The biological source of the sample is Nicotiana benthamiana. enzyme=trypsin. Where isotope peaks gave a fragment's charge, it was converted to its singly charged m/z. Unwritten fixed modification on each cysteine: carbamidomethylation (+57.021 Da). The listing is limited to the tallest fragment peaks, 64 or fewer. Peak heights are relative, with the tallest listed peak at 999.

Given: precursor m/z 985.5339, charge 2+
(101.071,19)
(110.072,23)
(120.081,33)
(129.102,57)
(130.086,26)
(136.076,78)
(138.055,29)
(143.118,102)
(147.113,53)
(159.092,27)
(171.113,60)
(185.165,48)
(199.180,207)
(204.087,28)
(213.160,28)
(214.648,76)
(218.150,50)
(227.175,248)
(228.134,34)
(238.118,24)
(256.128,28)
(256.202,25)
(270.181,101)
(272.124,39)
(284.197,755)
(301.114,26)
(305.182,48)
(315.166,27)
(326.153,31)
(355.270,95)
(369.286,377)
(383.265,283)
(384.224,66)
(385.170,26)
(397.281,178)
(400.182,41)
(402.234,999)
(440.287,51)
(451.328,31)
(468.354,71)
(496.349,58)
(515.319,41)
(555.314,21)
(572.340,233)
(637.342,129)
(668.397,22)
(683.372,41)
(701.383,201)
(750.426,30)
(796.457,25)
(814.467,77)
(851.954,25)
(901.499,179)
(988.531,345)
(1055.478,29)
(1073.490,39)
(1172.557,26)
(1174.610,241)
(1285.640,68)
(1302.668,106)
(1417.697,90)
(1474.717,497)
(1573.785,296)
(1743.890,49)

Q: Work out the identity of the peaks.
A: 147.113 [y1]; 218.150 [y2]; 305.182 [y3]; 402.234 [y4]; 515.319 [y5]; 572.340 [y6]; 701.383 [y7]; 814.467 [y8]; 901.499 [y9]; 988.531 [y10]; 1174.610 [y11]; 1302.668 [y12]; 1417.697 [y13]; 1474.717 [y14]; 1573.785 [y15]; 1743.890 [y17]; 227.175 [b2]; 284.197 [b3]; 397.281 [b4]; 496.349 [b5]; 668.397 [b7]; 796.457 [b8]; 129.102 [y1-18]; 130.086 [y1-17]; 384.224 [y4-18]; 555.314 [y6-17]; 683.372 [y7-18]; 1285.640 [y12-17]; 199.180 [a2]; 256.202 [a3]; 369.286 [a4]; 468.354 [a5]; 143.118 [int. LG-28]; 171.113 [int. LG]; 185.165 [int. IV-28]; 213.160 [int. IV]; 238.118 [int. PSA-18]; 256.128 [int. PSA]; 270.181 [int. GIV]; 272.124 [int. VGD]; 301.114 [int. GDQ]; 383.265 [int. LGIV]; 400.182 [int. VGDQ]; 101.071 [imm. Q]; 159.092 [imm. W]

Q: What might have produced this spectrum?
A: ILGIVGDQWSSIEGLPSAK (confidence 99%)

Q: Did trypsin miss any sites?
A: Missed sites: 0.

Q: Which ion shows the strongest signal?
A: The signal at m/z 402.234 corresponds to y4, namely the last 4 residues (PSAK), charge 1+.

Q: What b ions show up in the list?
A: b2, b3, b4, b5, b7 and b8.

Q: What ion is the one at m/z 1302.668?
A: What appears at m/z 1302.668 is y12, namely the last 12 residues (QWSSIEGLPSAK), charge 1+.